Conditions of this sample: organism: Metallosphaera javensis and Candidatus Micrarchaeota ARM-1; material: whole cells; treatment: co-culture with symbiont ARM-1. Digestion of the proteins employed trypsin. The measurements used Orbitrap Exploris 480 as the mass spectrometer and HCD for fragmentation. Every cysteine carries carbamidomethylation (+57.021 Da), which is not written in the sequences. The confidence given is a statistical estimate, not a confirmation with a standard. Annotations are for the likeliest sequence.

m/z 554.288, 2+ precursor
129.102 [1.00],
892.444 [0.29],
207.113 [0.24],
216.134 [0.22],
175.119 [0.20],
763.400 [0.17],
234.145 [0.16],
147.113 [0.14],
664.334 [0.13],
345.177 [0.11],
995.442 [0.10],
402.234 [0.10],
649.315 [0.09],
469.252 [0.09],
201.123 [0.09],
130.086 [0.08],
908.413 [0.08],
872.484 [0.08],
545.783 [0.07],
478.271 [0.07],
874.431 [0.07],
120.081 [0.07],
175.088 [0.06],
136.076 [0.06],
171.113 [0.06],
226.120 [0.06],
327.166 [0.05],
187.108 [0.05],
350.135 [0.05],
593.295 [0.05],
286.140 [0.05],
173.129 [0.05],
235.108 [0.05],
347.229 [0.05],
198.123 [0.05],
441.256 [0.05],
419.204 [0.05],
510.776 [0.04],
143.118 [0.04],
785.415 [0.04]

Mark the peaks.
147.113 -> y1 +K; 234.145 -> y2 +S; 347.229 -> y3 +I; 478.271 -> y4 +M; 593.295 -> y5 +D; 664.334 -> y6 +A; 763.400 -> y7 +V; 892.444 -> y8 +E; 510.776 -> y9^2+ +K; 216.134 -> b2 +SK; 345.177 -> b3 +E; 874.431 -> b8; 129.102 -> y1-18; 130.086 -> y1-17; 198.123 -> b2-18; 327.166 -> b3-18; 286.140 -> internal VAD

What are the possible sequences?
1) SKEVADMISK: very high, 99%

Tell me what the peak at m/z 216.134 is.
Peak m/z 216.134 -> b2: the first 2 residues (SK), charge 1+.

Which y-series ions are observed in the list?
y1, y2, y3, y4, y5, y6, y7, y8 and y9.

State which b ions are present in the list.
b2, b3 and b8.

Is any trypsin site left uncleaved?
The peptide has 1, after K2.